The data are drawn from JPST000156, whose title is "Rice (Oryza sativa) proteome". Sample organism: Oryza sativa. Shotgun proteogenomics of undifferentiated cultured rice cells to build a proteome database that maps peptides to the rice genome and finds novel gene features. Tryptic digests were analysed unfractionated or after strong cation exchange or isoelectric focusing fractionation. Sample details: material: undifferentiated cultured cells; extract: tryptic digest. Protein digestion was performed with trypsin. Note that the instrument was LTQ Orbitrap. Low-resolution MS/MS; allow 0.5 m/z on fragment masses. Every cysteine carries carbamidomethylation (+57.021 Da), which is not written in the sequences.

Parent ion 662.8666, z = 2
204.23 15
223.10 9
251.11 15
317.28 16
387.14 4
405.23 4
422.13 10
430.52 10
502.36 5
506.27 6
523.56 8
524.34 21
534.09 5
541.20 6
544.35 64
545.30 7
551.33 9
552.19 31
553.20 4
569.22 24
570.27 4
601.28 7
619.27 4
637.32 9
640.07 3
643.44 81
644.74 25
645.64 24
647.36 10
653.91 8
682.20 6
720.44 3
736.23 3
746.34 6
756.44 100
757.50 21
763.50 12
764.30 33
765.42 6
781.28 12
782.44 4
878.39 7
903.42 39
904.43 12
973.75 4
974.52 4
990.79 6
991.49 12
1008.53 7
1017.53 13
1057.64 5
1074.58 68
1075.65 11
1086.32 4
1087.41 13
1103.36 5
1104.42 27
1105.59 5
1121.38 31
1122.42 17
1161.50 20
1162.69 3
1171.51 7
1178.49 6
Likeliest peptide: YSGNFLVNLIGK
Confidence in the match: 0.50
Not ruled out: YSGNFLVNLLGK, 0.50
Measured neutral mass: 1323.719 Da
What each peak is, taking the likeliest candidate: 204.23 y2 | 317.28 y3 | 544.35 y5 | 643.44 y6 | 756.44 y7 | 903.42 y8 | 1017.53 y9 | 1074.58 y10 | 251.11 b2 | 422.13 b4 | 569.22 b5 | 682.20 b6 | 781.28 b7 | 1008.53 b9 | 1121.38 b10 | 1178.49 b11 | 1057.64 y10-NH3 | 405.23 b4-NH3 | 551.33 b5-H2O | 552.19 b5-NH3 | 763.50 b7-H2O | 764.30 b7-NH3 | 878.39 b8-NH3 | 991.49 b9-NH3 | 1104.42 b10-NH3 | 223.10 a2 | 541.20 a5 | 1161.50 y11 or b11-NH3 | 653.91 prec-H2O(2+) | 545.30 y5+i | 553.20 b5-NH3+i | 570.27 b5+i | 757.50 y7+i | 765.42 b7-NH3+i | 782.44 b7+i | 904.43 y8+i | 1075.65 y10+i | 1105.59 b10-NH3+i | 1122.42 b10+i